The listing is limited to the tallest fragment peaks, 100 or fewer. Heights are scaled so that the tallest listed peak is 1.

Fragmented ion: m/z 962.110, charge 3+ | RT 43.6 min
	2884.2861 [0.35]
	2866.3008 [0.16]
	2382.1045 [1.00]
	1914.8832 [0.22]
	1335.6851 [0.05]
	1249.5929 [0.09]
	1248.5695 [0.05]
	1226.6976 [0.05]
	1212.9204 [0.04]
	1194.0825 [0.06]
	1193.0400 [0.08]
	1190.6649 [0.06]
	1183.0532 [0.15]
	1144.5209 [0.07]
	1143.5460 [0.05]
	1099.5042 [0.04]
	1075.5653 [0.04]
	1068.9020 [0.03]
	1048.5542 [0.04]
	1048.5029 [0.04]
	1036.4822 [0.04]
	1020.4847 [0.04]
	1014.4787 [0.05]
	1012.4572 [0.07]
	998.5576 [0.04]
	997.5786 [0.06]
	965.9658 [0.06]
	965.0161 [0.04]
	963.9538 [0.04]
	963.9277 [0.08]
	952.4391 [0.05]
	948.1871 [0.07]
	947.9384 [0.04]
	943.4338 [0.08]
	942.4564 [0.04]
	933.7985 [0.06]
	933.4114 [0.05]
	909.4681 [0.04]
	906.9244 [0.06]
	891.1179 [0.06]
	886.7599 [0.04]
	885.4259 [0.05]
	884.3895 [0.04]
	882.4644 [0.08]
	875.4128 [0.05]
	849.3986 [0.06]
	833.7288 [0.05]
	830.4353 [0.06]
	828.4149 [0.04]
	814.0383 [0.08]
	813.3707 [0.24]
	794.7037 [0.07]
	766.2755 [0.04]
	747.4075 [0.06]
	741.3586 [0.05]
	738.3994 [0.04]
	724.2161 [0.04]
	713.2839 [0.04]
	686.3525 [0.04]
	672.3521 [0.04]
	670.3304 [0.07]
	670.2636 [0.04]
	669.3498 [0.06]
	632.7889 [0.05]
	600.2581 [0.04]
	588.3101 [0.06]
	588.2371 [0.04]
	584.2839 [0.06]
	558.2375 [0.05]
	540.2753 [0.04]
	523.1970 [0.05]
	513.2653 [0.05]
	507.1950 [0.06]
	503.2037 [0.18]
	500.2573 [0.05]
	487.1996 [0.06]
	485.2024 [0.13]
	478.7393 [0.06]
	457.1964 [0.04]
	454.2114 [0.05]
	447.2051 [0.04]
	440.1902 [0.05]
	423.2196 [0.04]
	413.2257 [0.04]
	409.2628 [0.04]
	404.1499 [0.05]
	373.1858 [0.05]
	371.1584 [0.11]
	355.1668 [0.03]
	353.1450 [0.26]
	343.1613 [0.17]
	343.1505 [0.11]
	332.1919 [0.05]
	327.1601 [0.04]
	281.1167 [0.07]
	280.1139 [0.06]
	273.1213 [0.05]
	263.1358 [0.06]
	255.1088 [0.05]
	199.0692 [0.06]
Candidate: ETGTNPEQLFAAGYAAC(+57.02)FQSAMGHVAR
Certainty: 0.90
PTMs: carbamidomethylation on C17 | Elemental formula: C124H186N36O40S2 | Calculated mass: 2883.3068 Da | Neutral mass: 2883.308 Da
Assignments: 2382.1045 (y22) | 2884.2861 (parent) | 813.3707 (y15^2+) | 1914.8832 (y18) | 503.2037 (b5) | 1183.0532 (y22-NH3^2+) | 485.2024 (b5-H2O) | 371.1584 (b4-H2O) | 478.7393 (y9^2+) | 1248.5695 (y23^2+) | 523.1970 (C(+57.02)FQS internal) | 952.4391 (b9-H2O) | 875.4128 (y17-H2O^2+) | 1014.4787 (y19^2+) | 1099.5042 (b10-H2O) | 884.3895 (y17^2+) | 327.1601 (y6-NH3^2+) | 828.4149 (y8) | 600.2581 (b6) | 686.3525 (PEQLFA internal)

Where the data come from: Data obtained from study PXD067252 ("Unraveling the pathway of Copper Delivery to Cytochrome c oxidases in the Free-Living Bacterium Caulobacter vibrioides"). The sample was prepared from Caulobacter vibrioides NA1000. The sample: strain: NA1000; material: whole cells. Digestion: trypsin. The spectra were recorded on timsTOF Pro.